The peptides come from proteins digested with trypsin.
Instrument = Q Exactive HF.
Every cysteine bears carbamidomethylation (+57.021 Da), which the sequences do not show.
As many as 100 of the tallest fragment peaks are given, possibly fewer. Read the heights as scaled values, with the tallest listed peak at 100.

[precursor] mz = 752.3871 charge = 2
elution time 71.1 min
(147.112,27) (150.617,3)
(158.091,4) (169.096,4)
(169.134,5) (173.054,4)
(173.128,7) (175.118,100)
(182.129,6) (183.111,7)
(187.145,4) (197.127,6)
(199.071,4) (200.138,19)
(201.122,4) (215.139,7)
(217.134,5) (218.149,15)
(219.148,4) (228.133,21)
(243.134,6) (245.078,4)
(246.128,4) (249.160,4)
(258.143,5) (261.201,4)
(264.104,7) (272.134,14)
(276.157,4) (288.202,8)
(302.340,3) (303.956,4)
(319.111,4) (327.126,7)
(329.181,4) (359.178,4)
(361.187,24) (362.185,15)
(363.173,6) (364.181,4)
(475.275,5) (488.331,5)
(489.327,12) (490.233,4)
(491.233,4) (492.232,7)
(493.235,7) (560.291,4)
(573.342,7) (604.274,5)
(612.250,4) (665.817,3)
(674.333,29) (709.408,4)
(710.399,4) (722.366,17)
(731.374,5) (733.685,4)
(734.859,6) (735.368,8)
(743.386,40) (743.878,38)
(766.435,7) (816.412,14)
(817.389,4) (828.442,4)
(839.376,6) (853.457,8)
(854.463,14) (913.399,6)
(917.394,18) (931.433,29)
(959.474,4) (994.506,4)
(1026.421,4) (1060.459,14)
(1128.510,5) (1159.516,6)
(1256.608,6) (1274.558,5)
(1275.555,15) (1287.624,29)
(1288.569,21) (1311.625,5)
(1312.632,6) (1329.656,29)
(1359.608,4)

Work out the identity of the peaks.
- y(1), 175.12
- y(4), 573.34
- y(9)(2+), 560.29
- y(11)(2+), 674.33
- b(2), 272.13
- b(7), 816.41
- b(8), 931.43
- b(9), 1060.46
- b(11), 1329.66
- y(1)-17, 158.09
- y(11)-17(2+), 665.82
- b(6)-18(2+), 364.18
- b(11)-18, 1311.63
- b(11)-17, 1312.63
- precursor-18(2+), 743.39
- precursor-17(2+), 743.88

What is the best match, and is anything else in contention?
- RDLTQMADELRR | good

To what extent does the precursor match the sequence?
The m/z calculates to 752.3885, so the error is -1.8 ppm.

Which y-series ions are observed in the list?
y1, y4, y9 and y11.